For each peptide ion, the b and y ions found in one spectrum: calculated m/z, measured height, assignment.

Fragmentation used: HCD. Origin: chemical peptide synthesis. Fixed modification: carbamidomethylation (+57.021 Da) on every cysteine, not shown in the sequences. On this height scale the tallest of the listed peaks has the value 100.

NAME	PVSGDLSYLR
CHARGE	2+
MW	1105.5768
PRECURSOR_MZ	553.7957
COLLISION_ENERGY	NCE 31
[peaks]
peak(910.46, 100.00) = y8+; peak(197.13, 35.16) = b2+; peak(1009.53, 23.05) = y9+; peak(175.12, 20.96) = y1+; peak(651.38, 18.44) = y5+;
peak(823.43, 12.48) = y7+; peak(284.16, 11.19) = b3+; peak(538.30, 6.60) = y4+; peak(288.20, 5.07) = y2+; peak(766.41, 4.85) = y6+;
peak(456.21, 2.48) = b5+; peak(451.27, 2.33) = y3+; peak(383.71, 1.49) = y6++; peak(455.74, 0.91) = y8++; peak(412.22, 0.82) = y7++;
peak(505.27, 0.59) = y9++; peak(569.29, 0.56) = b6+; peak(341.18, 0.45) = b4+; peak(656.33, 0.27) = b7+
//

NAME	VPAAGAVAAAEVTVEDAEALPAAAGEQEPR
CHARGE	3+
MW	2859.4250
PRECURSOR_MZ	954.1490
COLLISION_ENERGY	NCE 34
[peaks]
peak(1025.50, 100.00) = y10+; peak(272.17, 22.46) = y2+; peak(908.48, 16.39) = b11+; peak(175.12, 13.98) = y1+; peak(1138.59, 11.72) = y11+;
peak(1209.62, 11.24) = y12+; peak(1007.55, 10.74) = b12+; peak(786.37, 9.46) = y7+; peak(857.41, 8.76) = y8+; peak(779.44, 8.13) = b10+;
peak(708.40, 7.87) = b9+; peak(715.34, 7.44) = y6+; peak(197.13, 7.14) = b2+; peak(566.33, 6.78) = b7+; peak(637.37, 6.62) = b8+;
peak(928.45, 6.40) = y9+; peak(513.25, 6.26) = y10++; peak(467.26, 6.18) = b6+; peak(268.17, 3.53) = b3+; peak(529.27, 3.37) = y4+
//

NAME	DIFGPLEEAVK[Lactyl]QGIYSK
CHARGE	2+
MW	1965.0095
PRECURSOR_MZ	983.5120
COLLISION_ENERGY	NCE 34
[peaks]
peak(397.21, 100.00) = y3+; peak(895.49, 95.80) = y7+; peak(567.31, 84.77) = y5+; peak(1194.64, 76.81) = y10+; peak(1323.68, 76.81) = y11+;
peak(1065.59, 69.14) = y9+; peak(695.37, 53.71) = y6+; peak(229.12, 52.20) = b2+; peak(994.56, 47.22) = y8+; peak(234.14, 41.89) = y2+;
peak(147.11, 28.96) = y1+; peak(1533.82, 28.71) = y13+; peak(1590.84, 23.85) = y14+; peak(1436.76, 15.33) = y12+; peak(433.21, 15.14) = b4+;
peak(767.41, 11.24) = y13++; peak(510.29, 10.50) = y4+; peak(376.19, 10.44) = b3+; peak(662.34, 7.24) = y11++; peak(530.26, 5.58) = b5+
//